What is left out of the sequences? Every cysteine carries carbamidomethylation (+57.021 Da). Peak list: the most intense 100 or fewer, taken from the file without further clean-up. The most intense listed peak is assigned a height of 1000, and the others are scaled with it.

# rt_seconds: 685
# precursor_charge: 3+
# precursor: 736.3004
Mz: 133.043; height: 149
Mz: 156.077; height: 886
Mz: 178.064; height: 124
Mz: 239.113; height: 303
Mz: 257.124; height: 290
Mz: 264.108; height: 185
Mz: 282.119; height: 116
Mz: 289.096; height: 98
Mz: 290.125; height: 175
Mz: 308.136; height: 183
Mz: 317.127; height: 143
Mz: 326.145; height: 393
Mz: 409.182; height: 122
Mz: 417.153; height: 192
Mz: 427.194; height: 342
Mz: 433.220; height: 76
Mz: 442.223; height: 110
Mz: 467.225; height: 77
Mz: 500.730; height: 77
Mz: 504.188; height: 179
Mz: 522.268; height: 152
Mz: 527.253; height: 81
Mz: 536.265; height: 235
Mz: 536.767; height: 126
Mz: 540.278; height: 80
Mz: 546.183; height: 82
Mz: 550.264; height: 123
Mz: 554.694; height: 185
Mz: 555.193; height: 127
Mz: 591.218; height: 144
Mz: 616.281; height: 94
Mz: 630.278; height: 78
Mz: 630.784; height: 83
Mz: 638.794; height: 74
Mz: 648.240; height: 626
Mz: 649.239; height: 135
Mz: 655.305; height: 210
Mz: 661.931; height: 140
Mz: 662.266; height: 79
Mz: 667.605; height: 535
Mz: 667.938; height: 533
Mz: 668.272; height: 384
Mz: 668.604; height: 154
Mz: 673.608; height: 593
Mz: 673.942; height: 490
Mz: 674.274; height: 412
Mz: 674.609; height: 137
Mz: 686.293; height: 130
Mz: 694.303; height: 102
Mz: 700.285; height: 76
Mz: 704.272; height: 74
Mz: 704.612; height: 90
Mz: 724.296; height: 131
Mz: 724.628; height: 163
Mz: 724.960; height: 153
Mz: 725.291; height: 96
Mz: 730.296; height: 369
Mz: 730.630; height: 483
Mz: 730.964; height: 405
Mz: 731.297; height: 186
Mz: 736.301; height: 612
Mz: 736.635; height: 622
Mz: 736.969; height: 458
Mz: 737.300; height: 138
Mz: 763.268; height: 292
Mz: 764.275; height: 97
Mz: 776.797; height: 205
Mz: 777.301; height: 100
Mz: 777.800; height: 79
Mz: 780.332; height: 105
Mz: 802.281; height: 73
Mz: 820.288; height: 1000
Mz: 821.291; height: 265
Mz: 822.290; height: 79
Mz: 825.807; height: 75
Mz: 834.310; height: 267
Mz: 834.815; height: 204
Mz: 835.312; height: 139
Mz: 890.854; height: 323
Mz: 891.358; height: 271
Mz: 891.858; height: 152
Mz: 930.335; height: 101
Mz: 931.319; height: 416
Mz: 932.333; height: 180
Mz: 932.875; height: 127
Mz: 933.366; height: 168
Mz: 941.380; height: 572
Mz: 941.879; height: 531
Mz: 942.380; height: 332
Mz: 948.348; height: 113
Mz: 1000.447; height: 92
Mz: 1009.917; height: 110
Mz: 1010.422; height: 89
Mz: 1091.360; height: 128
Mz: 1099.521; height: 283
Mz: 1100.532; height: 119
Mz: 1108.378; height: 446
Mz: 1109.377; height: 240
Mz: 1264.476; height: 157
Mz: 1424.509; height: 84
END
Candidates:
#1 STHTLDKCGVCQGDGSSCTH	99%
Mods: only the fixed ones
Chemical formula: C84H135N29O35S3
Error: -2.0 ppm
Bonds covered: 18 of 19
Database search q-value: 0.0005
Source protein: ADAMTS-like protein 2 (Adamtsl2, Q7TSK7)
Observed mass: 2205.879 Da
Assigned peaks:
m/z 156.077: y1
m/z 257.124: y2
m/z 417.153: y3
m/z 504.188: y4
m/z 591.218: y5
m/z 648.240: y6
m/z 763.268: y7
m/z 820.288: y8
m/z 948.348: y9
m/z 1108.378: y10
m/z 554.694: y10^2
m/z 1264.476: y12
m/z 1424.509: y13
m/z 776.797: y14^2
m/z 834.310: y15^2
m/z 890.854: y16^2
m/z 941.380: y17^2
m/z 1009.917: y18^2
m/z 673.608: y18^3
m/z 326.145: b3
m/z 427.194: b4
m/z 540.278: b5
m/z 655.305: b6
m/z 1000.447: b9
m/z 500.730: b9^2
m/z 1099.521: b10
m/z 550.264: b10^2
m/z 630.278: b11^2
m/z 694.303: b12^2
m/z 780.332: b14^2
m/z 239.113: y2-H2O
m/z 802.281: y8-H2O
m/z 930.335: y9-H2O
m/z 931.319: y9-NH3
m/z 1091.360: y10-NH3
m/z 546.183: y10-NH3^2
m/z 825.807: y15-NH3^2
m/z 932.875: y17-NH3^2
m/z 308.136: b3-H2O
m/z 409.182: b4-H2O
m/z 522.268: b5-H2O
m/z 730.296: prec-H2O^3
m/z 736.301: prec^3
m/z 289.096: internal CQ
m/z 317.127: internal CGV
m/z 467.225: internal HTLD
m/z 133.043: imm. C(cam)
m/z 555.193: y10^2 M+1
m/z 630.784: b11^2 M+1
m/z 649.239: y6 M+1
m/z 673.942: y18^3 M+1
m/z 674.274: y18^3 M+2
m/z 674.609: y18^3 M+3
m/z 730.630: prec-H2O^3 M+1
m/z 730.964: prec-H2O^3 M+2
m/z 731.297: prec-H2O^3 M+3
m/z 736.635: prec^3 M+1
m/z 736.969: prec^3 M+2
m/z 737.300: prec^3 M+3
m/z 764.275: y7 M+1
m/z 777.301: y14^2 M+1
m/z 777.800: y14^2 M+2
m/z 821.291: y8 M+1
m/z 822.290: y8 M+2
m/z 834.815: y15^2 M+1
m/z 835.312: y15^2 M+2
m/z 891.358: y16^2 M+1
m/z 891.858: y16^2 M+2
m/z 941.879: y17^2 M+1
m/z 942.380: y17^2 M+2
m/z 1010.422: y18^2 M+1
m/z 1100.532: b10 M+1
m/z 1109.377: y10 M+1

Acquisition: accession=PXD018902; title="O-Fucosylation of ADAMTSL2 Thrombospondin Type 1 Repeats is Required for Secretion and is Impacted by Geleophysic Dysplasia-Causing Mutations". The sample under study is from Mus musculus. Conditions of this sample: strain: HEK293T (expression host); material: purified recombinant ADAMTSL2-Myc-6xHis protein. Cleaved with chymotrypsin. Fragmentation by HCD; spectra measured on Q Exactive.